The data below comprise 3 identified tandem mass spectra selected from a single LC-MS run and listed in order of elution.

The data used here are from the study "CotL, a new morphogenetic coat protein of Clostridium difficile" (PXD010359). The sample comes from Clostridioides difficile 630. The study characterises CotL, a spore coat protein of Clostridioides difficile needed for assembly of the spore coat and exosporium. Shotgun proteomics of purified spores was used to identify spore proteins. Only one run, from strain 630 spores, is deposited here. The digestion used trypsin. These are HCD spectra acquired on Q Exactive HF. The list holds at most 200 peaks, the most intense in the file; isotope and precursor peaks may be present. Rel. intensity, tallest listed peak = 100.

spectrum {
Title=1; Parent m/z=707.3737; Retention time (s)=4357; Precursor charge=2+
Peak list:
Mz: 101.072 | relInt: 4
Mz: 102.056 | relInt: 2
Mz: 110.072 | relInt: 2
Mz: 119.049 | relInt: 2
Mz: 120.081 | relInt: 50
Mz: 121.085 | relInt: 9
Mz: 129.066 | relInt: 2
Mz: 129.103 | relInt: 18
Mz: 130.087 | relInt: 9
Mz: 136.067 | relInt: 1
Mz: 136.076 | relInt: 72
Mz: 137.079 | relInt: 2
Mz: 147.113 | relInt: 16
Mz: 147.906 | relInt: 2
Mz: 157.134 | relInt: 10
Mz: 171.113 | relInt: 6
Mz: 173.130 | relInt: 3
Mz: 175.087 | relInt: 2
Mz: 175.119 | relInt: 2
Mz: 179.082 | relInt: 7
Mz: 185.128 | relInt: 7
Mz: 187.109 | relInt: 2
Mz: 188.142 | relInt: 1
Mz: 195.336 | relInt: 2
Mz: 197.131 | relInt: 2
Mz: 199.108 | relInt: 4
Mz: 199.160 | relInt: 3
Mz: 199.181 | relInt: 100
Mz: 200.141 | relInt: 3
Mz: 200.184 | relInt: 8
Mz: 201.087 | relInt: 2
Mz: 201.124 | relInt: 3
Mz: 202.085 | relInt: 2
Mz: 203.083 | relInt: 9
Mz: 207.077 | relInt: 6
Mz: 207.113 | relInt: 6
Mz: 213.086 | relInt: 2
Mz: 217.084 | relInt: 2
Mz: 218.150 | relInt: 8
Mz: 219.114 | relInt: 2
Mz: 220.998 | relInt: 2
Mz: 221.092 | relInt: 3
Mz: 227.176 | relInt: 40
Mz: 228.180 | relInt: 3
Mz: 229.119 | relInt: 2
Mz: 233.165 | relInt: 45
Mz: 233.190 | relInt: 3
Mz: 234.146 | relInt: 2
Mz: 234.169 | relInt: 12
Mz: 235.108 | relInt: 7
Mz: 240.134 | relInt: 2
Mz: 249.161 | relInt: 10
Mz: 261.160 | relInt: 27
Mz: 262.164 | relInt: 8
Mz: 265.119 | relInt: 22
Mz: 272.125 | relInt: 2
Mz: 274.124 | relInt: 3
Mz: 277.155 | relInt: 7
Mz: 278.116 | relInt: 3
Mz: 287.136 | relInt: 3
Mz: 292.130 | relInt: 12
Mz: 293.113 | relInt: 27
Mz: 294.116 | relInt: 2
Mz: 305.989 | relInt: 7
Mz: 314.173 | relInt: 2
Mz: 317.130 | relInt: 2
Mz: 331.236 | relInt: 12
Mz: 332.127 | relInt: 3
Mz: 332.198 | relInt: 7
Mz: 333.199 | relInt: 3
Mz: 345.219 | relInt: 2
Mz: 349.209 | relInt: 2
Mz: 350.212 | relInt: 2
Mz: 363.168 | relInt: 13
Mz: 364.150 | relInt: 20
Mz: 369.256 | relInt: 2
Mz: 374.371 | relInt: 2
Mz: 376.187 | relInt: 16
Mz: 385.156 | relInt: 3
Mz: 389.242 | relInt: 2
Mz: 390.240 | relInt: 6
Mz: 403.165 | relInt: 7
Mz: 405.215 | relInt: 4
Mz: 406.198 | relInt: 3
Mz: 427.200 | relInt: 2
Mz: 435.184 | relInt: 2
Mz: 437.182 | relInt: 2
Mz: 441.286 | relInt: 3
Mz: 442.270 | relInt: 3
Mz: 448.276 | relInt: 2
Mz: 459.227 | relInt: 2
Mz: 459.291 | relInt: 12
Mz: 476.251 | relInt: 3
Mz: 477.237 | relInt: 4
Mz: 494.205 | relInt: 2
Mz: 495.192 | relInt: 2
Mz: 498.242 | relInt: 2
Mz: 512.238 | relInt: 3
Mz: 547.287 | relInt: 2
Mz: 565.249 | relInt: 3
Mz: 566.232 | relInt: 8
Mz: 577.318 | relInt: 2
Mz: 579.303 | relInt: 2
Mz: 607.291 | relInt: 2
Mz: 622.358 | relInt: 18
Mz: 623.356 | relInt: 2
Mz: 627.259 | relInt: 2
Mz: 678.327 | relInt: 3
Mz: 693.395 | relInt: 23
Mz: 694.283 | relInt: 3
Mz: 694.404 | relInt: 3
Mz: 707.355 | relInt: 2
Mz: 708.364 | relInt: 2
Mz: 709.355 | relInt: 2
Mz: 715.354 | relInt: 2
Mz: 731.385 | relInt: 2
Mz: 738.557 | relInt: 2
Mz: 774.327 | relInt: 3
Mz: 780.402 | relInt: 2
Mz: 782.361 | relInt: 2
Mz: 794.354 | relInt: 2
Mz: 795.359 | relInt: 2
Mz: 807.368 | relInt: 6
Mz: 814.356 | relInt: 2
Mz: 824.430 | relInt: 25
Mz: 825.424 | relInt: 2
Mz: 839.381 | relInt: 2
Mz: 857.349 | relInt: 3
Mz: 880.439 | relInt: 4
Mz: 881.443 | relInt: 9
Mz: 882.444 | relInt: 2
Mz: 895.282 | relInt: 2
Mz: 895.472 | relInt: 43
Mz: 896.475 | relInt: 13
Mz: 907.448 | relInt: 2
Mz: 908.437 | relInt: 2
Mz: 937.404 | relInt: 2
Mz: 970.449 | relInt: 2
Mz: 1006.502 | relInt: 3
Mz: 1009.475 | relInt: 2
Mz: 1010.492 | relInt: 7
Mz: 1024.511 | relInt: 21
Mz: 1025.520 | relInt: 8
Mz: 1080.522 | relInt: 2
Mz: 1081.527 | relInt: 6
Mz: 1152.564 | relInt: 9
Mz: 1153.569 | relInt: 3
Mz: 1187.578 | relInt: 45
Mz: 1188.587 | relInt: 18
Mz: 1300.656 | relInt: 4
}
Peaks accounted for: y1+ +K 147.113; y2+ +A 218.150; y3+ +L 331.236; y4+ +Q 459.291; y5+ +Y 622.358; y6+ +A 693.395; y7+ +M 824.430; y8+ +A 895.472; y9+ +E 1024.511; y10+ +Y 1187.578; y11+ +I 1300.656; b2+ +II 227.176; b3+ +Y 390.240; y1-H2O+ 129.103; y1-NH3+ 130.087; y2-H2O+ 200.141; y2-NH3+ 201.124; y4-H2O+ 441.286; y4-NH3+ 442.270; y9-H2O+ 1006.502; a2+ 199.181; internal-LA-CO 157.134; internal-LA 185.128; internal-EA 201.087; internal-AY-CO 207.113; internal-AY 235.108; internal-IY-CO 249.161; internal-YE-CO 265.119; internal-AMA 274.124; internal-IY 277.155; internal-YQ 292.130; internal-YE 293.113; internal-EAM 332.127; internal-AYQ 363.168; internal-YEA 364.150; internal-EAMA 403.165; internal-YQL 405.215; internal-IYE 406.198; internal-AMAY 437.182; internal-AYQL 476.251; internal-IYEA 477.237; internal-MAYQ 494.205; internal-YEAM 495.192; Q immonium 101.072; E immonium 102.056; Y immonium 136.076; Y immonium iso1 137.079; a2+ iso1 200.184; b2+ iso1 228.180; internal-YE iso1 294.116; y5+ iso1 623.356; y6+ iso1 694.404; y8+ iso1 896.475; y9+ iso1 1025.520; y10+ iso1 1188.587
Leading candidate: IIYEAMAYQLAK
Estimated confidence: confident
PTMs: none
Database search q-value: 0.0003
Organism: Clostridioides difficile

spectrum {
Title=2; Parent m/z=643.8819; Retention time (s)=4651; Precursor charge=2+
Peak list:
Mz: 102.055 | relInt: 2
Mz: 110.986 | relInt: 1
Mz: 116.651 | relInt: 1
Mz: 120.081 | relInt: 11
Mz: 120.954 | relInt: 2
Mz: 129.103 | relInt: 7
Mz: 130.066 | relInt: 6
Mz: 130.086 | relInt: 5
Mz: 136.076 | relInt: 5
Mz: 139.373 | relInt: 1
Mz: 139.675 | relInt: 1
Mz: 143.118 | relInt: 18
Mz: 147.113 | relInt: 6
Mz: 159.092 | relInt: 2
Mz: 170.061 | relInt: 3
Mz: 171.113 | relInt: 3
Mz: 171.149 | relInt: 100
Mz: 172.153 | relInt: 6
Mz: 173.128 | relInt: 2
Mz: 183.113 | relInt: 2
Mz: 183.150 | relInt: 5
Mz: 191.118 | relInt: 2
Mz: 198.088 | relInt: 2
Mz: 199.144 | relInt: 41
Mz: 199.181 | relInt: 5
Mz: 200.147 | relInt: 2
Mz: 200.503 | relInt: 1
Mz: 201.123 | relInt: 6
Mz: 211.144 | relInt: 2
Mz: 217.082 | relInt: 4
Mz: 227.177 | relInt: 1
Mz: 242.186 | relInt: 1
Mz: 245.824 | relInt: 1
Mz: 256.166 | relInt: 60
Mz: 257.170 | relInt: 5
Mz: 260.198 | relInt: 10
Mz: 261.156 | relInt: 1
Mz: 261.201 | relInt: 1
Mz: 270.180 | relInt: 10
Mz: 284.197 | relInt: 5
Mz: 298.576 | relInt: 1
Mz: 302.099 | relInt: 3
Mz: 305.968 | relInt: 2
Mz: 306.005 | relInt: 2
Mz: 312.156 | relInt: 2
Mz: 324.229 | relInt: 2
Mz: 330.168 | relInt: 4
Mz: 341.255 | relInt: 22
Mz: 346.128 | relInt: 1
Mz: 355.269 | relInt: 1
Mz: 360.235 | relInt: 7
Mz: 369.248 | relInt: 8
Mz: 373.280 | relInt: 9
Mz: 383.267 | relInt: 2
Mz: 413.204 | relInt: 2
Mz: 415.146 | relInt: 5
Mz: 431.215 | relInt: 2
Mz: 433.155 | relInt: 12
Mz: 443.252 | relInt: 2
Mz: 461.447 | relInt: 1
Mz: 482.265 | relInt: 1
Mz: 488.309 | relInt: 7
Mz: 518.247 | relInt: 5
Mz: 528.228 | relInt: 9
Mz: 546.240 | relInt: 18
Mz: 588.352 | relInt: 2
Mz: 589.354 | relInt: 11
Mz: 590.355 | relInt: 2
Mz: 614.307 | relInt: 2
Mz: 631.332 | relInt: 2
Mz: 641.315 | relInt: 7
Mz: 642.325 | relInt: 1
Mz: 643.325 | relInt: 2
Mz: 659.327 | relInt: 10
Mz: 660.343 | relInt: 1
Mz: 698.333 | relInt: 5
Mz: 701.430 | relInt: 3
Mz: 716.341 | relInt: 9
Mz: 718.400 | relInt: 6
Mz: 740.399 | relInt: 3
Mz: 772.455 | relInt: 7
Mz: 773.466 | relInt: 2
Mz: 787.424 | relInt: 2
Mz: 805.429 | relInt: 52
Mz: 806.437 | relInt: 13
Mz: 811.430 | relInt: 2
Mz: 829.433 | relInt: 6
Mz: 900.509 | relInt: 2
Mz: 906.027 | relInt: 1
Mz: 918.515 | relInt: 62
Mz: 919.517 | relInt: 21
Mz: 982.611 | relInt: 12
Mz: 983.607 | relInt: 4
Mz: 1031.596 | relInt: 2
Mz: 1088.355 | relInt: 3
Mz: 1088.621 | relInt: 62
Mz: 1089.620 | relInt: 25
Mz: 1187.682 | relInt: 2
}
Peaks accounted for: y1+ +K 147.113; y2+ +L 260.198; y3+ +I 373.280; y4+ +D 488.309; y5+ +T 589.354; y6+ +E 718.400; y7+ +S 805.429; y8+ +I 918.515; y9+ +I 1031.596; y10+ +G 1088.621; y11+ +V 1187.682; b2+ +VV 199.144; b3+ +G 256.166; b4+ +I 369.248; y1-H2O+ 129.103; y1-NH3+ 130.086; y2-H2O+ 242.186; y3-H2O+ 355.269; y7-H2O+ 787.424; y8-H2O+ 900.509; a2+ 171.149; a4+ 341.255; internal-GI-CO 143.118; internal-GI 171.113; internal-IS-CO 173.128; internal-IS-H2O 183.113; internal-II-CO 199.181; internal-IS 201.123; internal-SE 217.082; internal-II 227.177; internal-VGI 270.180; internal-GII 284.197; internal-ISE-H2O 312.156; internal-ISE 330.168; internal-VGII 383.267; internal-ISET 431.215; internal-SETD 433.155; internal-IISE 443.252; E immonium 102.055; a2+ iso1 172.153; b2+ iso1 200.147; b3+ iso1 257.170; y2+ iso1 261.201; y5+ iso1 590.355; y7+ iso1 806.437; y8+ iso1 919.517; y10+ iso1 1089.620
Leading candidate: VVGIISETDILK
Estimated confidence: confident
PTMs: none
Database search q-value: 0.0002
Organism: Clostridioides difficile

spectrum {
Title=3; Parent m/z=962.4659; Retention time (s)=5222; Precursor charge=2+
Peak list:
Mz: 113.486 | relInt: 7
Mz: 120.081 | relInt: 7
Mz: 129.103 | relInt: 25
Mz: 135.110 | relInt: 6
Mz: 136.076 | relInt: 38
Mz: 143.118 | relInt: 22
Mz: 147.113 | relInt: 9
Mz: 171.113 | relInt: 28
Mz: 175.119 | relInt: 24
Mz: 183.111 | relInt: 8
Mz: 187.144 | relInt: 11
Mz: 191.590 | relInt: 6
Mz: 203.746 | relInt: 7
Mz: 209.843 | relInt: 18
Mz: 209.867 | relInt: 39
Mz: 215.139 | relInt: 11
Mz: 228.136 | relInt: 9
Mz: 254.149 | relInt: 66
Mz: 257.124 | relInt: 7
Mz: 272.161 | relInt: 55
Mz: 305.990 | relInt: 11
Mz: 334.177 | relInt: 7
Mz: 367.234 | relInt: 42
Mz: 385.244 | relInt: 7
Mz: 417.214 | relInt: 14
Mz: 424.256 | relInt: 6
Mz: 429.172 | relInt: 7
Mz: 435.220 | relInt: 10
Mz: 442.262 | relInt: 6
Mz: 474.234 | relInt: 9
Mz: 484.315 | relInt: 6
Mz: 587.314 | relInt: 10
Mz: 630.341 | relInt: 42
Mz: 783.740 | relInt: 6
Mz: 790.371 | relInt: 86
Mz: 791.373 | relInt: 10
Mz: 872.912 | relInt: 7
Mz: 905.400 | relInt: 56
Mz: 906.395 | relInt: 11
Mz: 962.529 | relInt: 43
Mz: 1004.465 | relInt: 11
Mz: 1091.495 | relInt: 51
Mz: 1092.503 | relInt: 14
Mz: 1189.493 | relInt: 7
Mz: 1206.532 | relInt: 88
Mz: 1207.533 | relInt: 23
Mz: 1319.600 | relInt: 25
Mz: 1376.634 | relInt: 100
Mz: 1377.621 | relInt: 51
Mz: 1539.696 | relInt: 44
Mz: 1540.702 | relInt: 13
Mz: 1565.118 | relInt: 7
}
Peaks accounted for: y1+ +R 175.119; y5+ 630.341; y6+ +C[+57.0215] 790.371; y7+ +D 905.400; y8+ +V 1004.465; y9+ +S 1091.495; y10+ +D 1206.532; y11+ +I 1319.600; y12+ +G 1376.634; y13+ +Y 1539.696; b2+ +GI 171.113; b3+ +T 272.161; b4+ +L 385.244; y10-NH3+ 1189.493; b3-H2O+ 254.149; b4-H2O+ 367.234; b6-H2O+ 587.314; a2+ 143.118; internal-IT-CO 187.144; internal-IT 215.139; internal-NL 228.136; internal-LYG 334.177; Y immonium 136.076; y6+ iso1 791.373; y9+ iso1 1092.503; y10+ iso1 1207.533; y13+ iso1 1540.702
Leading candidate: GITLYGIDSVDC[+57.0215]PMNLR
Estimated confidence: confident
PTMs: carbamidomethylation on C12
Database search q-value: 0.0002
Organism: Clostridioides difficile